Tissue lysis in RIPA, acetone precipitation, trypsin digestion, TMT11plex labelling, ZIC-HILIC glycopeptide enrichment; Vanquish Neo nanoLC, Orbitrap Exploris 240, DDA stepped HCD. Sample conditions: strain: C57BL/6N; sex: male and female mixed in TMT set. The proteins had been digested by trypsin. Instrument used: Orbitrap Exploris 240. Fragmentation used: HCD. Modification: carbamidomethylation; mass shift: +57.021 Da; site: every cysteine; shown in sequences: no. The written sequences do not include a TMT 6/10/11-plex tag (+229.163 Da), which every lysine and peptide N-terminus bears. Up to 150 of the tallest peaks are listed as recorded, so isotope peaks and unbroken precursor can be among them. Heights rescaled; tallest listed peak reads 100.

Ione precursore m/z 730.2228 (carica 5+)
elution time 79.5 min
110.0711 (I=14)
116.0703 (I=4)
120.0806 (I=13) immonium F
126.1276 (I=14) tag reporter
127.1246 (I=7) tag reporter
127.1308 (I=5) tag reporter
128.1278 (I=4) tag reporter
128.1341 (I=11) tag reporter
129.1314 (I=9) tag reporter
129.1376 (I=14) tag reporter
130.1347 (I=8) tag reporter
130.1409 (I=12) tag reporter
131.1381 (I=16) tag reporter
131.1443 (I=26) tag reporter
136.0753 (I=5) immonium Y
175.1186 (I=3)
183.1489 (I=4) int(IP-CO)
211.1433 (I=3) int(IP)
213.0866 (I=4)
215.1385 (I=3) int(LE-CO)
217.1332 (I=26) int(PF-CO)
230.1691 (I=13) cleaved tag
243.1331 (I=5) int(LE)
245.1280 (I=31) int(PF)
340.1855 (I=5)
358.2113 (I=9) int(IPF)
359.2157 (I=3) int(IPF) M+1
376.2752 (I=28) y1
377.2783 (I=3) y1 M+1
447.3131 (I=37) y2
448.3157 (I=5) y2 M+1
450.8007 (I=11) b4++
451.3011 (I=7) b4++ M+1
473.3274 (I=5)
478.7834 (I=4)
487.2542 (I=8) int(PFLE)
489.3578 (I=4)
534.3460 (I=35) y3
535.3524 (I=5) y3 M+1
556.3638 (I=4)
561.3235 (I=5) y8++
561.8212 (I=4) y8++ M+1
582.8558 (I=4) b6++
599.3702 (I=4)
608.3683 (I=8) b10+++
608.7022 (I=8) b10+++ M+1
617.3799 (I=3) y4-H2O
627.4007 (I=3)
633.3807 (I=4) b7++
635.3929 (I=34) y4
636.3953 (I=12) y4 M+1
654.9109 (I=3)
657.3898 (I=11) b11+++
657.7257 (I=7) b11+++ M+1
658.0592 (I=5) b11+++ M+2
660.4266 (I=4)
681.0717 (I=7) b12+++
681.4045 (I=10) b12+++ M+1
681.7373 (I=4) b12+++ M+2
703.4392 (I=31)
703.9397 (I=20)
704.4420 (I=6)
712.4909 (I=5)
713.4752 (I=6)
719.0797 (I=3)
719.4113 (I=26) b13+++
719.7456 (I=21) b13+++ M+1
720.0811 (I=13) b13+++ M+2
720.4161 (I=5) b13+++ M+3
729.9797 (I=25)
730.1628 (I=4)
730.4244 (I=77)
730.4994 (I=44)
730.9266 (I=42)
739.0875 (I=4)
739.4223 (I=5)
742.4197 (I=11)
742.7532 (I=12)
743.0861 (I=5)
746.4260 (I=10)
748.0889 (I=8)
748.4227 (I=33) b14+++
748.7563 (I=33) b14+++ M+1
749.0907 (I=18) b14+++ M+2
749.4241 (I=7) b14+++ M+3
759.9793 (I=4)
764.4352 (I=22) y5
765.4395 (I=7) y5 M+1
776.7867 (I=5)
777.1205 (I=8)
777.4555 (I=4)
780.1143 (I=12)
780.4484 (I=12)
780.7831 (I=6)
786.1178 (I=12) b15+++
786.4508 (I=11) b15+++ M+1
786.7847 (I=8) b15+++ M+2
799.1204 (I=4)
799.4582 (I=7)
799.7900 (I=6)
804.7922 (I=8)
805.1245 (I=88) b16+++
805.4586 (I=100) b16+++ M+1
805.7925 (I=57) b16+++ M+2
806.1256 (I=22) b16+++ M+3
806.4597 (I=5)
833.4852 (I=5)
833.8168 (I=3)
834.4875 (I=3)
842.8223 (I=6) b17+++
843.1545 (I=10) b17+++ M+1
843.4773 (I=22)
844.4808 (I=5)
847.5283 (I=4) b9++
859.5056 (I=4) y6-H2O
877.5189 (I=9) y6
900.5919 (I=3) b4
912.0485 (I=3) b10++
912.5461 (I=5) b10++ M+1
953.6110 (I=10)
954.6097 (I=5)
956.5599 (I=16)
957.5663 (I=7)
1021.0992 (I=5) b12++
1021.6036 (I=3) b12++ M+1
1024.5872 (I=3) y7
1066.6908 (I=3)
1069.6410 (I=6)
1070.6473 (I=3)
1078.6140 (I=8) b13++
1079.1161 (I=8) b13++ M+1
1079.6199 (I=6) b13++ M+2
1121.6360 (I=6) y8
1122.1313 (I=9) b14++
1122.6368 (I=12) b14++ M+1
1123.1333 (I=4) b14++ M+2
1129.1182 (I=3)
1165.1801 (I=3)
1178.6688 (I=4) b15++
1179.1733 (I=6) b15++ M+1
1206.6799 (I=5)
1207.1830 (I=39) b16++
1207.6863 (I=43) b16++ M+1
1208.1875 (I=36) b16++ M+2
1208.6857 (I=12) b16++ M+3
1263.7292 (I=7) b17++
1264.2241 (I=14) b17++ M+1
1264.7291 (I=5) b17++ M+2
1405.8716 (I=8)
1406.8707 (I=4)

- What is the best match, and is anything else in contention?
  * KVVDYTTAKEFADSLGIPFLETSAK (99%)

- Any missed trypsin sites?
  Missed after K1 and K9; count 2.

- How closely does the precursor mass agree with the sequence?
  Since the calculated m/z is 730.2209, the error works out to +2.6 ppm.

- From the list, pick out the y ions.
  y1, y2, y3, y4, y5, y6, y7 and y8.